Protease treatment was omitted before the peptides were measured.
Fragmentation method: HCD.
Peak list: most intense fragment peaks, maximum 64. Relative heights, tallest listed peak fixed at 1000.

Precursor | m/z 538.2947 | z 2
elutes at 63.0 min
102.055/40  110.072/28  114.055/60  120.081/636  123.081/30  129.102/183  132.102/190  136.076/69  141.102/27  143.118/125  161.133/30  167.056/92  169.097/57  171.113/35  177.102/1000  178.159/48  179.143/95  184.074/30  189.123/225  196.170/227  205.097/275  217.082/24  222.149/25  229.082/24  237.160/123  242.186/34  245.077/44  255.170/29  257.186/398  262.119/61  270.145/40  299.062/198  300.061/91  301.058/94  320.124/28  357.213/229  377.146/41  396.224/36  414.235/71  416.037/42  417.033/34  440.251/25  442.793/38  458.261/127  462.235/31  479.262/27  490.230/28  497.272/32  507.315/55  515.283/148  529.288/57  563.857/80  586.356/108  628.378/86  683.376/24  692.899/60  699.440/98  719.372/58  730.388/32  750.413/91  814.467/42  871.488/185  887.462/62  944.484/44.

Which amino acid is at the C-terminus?
That is leucine or isoleucine (L/I).

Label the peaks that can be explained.
m/z 120.081: imm(F)
m/z 132.102: y1+
m/z 141.102: internal PA-CO
m/z 169.097: internal PA
m/z 171.113: y2-H2O+
m/z 177.102: a2+
m/z 189.123: y2+
m/z 205.097: b2+
m/z 242.186: internal LK
m/z 262.119: b3+
m/z 270.145: internal TPA
m/z 320.124: internal FGD
m/z 357.213: y4+
m/z 377.146: b4+
m/z 414.235: internal GDLK
m/z 440.251: y5-H2O+
m/z 458.261: y5+
m/z 462.235: a5+
m/z 490.230: b5+
m/z 529.288: precursor-H2O++
m/z 586.356: y6+
m/z 699.440: y7+
m/z 719.372: b7+
m/z 814.467: y8+
m/z 871.488: y9+
m/z 887.462: b9+
m/z 944.484: b10+

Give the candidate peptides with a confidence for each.
- GFGDLKTPAGL: 99%

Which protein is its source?
Elongation factor 1-beta (Eef1b, O70251), residues 2 to 12 (shared; other genes: 1).

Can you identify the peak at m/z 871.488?
mz=871.488; ion=y9+; description=the last 9 residues (GDLKTPAGL), charge 1+

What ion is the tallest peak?
Identity of m/z 177.102: a2+ - the first 2 residues (GF), charge 1+, minus CO.